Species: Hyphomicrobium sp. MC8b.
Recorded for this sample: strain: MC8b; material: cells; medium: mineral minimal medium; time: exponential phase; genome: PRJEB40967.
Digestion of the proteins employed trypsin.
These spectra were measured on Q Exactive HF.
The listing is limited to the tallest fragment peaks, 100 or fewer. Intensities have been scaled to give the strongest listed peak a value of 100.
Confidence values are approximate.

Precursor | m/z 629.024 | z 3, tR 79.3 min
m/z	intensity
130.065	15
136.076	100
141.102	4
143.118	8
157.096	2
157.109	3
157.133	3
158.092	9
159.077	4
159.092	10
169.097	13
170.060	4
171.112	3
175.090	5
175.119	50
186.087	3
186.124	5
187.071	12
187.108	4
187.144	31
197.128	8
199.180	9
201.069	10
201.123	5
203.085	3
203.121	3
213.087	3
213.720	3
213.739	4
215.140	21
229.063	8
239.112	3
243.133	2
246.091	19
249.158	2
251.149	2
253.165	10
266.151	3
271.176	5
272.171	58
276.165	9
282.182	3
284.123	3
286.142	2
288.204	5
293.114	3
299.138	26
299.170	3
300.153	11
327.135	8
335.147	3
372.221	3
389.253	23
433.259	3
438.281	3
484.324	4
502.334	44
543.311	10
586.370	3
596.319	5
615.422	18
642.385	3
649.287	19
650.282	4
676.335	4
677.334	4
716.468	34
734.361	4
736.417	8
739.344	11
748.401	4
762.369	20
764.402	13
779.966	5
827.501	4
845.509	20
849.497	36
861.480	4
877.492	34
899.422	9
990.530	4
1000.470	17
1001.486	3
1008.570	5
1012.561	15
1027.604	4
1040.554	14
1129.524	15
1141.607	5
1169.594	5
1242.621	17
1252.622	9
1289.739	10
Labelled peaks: 175.119 y1 +R, 288.204 y2 +I, 389.253 y3 +T, 502.334 y4 +L, 615.422 y5 +L, 716.468 y6 +T, 845.509 y7 +E, 1008.570 y8 +Y, 1289.739 y11 +PAL, 779.966 y13++ +IR, 327.135 b2 +YY, 596.319 b4 +IR, 764.402 b6 +PA, 877.492 b7 +L, 1040.554 b8 +Y, 1169.594 b9 +E, 157.109 y1-H2O, 158.092 y1-NH3, 271.176 y2-NH3, 372.221 y3-NH3, 186.124 y3-H2O++, 484.324 y4-H2O, 827.501 y7-H2O, 676.335 b5-NH3, 1252.622 b10-H2O, 299.138 a2, 736.417 a6, 849.497 a7, 1012.561 a8, 1141.607 a9, 141.102 internal-PA-CO, 169.097 internal-PA, 187.144 internal-TL-CO, 197.128 internal-TL-H2O, 215.140 internal-TL, 282.182 internal-PAL, 293.114 internal-YE, 433.259 internal-YIR, 438.281 internal-IRPA, 136.076 Y immonium
Interpretation: YYIRPALYETLLTIR (99%)
Mods: none
Molecular formula: C90H141N21O23
Intensity explained: 60%
Bond coverage: 11 of 14
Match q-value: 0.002
From protein: Uncharacterized protein (SAMN04488557_2775, A0A1I7NQ95)